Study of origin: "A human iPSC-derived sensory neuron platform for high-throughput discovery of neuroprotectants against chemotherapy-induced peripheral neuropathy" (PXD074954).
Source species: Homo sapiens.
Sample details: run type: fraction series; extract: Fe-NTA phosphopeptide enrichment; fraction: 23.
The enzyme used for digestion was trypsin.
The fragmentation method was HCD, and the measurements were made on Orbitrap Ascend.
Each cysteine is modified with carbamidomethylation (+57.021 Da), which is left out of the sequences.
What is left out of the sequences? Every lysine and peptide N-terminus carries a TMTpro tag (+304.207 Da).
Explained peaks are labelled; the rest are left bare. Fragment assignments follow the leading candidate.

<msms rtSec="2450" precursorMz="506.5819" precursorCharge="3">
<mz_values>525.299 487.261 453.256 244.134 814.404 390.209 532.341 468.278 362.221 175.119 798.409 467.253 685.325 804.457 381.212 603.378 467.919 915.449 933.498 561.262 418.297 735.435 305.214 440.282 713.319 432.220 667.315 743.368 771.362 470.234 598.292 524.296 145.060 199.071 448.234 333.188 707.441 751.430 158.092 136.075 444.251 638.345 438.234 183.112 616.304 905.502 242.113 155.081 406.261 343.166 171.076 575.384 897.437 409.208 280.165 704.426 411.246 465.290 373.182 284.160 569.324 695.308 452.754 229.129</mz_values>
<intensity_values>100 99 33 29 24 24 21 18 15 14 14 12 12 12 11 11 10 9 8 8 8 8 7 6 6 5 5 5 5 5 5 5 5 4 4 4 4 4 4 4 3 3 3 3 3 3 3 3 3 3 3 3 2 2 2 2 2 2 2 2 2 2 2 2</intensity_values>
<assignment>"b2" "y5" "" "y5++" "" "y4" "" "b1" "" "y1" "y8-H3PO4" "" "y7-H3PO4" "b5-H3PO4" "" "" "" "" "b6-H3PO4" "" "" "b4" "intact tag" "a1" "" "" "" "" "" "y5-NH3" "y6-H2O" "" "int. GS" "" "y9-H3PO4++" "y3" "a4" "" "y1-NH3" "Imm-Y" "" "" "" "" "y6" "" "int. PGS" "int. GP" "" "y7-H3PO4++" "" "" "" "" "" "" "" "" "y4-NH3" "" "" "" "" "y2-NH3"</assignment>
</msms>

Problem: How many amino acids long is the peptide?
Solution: 11 residues in total.

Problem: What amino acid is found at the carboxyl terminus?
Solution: That is arginine (R).

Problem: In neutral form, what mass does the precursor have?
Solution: 1516.724 Da, from (m/z − 1.00728) × 3.

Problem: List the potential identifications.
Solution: YGPLS[+79.9663]EPGSAR [almost certain, 99%]

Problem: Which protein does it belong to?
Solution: WD repeat-containing protein 13 (WDR13, Q9H1Z4), residues 66 to 76.

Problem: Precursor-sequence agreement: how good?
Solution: The expected m/z is 506.5822, making the error -0.6 ppm.

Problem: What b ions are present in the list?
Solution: b1, b2 and b4.

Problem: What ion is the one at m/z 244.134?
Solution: What appears at m/z 244.134 is y5++, namely the last 5 residues (PGSAR), charge 2+.